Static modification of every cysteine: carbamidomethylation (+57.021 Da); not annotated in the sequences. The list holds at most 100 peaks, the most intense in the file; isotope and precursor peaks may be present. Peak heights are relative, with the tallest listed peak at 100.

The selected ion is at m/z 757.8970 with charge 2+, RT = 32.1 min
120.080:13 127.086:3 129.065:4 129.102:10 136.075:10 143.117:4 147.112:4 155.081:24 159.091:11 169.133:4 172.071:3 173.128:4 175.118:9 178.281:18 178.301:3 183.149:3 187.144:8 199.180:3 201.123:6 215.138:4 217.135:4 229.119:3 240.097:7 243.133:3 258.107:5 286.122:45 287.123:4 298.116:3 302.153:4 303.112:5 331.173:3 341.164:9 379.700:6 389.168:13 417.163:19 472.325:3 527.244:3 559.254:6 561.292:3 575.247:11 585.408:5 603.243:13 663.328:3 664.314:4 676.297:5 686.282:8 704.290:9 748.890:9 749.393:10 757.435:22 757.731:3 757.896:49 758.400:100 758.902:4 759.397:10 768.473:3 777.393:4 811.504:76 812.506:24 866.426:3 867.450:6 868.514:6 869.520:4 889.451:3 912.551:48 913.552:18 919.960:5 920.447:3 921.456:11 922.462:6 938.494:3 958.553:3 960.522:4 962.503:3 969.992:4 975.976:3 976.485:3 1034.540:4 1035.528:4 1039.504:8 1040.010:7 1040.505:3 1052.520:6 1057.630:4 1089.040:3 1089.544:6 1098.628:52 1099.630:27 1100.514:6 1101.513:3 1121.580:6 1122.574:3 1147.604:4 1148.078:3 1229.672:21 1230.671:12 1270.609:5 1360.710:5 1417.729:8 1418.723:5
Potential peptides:
* PGMMWTPELALLR | 99%
PTMs: none
Elemental formula: C69H111N17O17S2
Theoretical neutral mass: 1513.7785 Da
Error: +0.6 ppm
Backbone bonds with an ion: 9 of 12
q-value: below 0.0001
Protein match: Tetratricopeptide repeat protein 27 (Ttc27, Q8CD92)
Residues whose order the peaks leave open: P7-E8, A10-L12
What each peak is: 811.50 -> y7 | 1098.63 -> y9 | 757.90 -> precursor^2 | 912.55 -> y8 | 286.12 -> b3 | 1099.63 -> y9 iso1 | 155.08 -> b2 | 812.51 -> y7 iso1 | 1229.67 -> y10 | 417.16 -> b4 | 913.55 -> y8 iso1 | 603.24 -> b5 | 389.17 -> a4 | 1230.67 -> y10 iso1 | 575.25 -> a5 | 159.09 -> immonium W | 749.39 -> precursor-H2O^2 iso1 | 175.12 -> y1 | 704.29 -> b6 | 748.89 -> precursor-H2O^2 | 686.28 -> b6-H2O | 1417.73 -> y12 | 1360.71 -> y11 | 1418.72 -> y12 iso1 | 676.30 -> a6 | 585.41 -> y5 | 215.14 -> internal EL-CO | 287.12 -> b3 iso1 | 472.33 -> y4 | 243.13 -> internal EL | 127.09 -> a2

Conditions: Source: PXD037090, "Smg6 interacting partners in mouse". Sample origin: Mus musculus. The proteins had been digested by trypsin. For these measurements the instrument was LTQ Orbitrap Elite and fragmentation was done by HCD.